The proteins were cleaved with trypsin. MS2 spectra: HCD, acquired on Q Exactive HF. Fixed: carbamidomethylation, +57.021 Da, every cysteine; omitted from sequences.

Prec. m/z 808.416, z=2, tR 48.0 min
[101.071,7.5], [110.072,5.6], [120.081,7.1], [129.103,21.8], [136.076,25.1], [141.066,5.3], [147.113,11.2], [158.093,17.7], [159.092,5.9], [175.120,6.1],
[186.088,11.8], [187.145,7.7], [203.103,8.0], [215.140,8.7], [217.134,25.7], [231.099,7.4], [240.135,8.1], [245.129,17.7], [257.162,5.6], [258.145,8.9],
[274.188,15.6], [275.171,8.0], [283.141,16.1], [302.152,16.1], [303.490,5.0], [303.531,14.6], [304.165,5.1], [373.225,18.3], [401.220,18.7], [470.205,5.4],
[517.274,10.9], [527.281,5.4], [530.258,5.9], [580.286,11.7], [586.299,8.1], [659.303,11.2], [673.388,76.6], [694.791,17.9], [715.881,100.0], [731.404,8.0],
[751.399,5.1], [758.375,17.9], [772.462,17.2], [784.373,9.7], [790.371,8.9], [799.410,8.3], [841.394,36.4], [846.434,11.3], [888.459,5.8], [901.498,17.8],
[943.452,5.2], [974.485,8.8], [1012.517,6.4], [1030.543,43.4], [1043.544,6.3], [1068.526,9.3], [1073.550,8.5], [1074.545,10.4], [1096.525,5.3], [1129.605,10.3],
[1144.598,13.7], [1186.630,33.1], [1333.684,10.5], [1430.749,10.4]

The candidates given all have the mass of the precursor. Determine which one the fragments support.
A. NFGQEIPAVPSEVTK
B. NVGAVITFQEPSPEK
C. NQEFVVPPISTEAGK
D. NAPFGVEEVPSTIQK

NAPFGVEEVPSTIQK, choice D.

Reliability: 90%
Labelled peaks: immonium Q = 101.07 | immonium F = 120.08 | y1-18 = 129.10 | y1 = 147.11 | a2 = 158.09 | b2 = 186.09 | int TI-28 = 187.15 | int TI = 215.14 | int PF-28 = 217.13 | int PF = 245.13 | y2-18 = 257.16 | y2-17 = 258.15 | y2 = 275.17 | b3 = 283.14 | int PFG = 302.15 | int FGV = 304.17 | int PFGV = 401.22 | b5-17 = 470.21 | int PSTIQ = 527.28 | int PFGVE = 530.26 | b6 = 586.30 | int PFGVEE = 659.30 | y6 = 673.39 | y13^2 = 715.88 | y14^2 = 751.40 | y7 = 772.46 | parent-18^2 = 799.41 | y8 = 901.50 | b9 = 943.45 | y9 = 1030.54 | y10 = 1129.61 | y11 = 1186.63 | y13 = 1430.75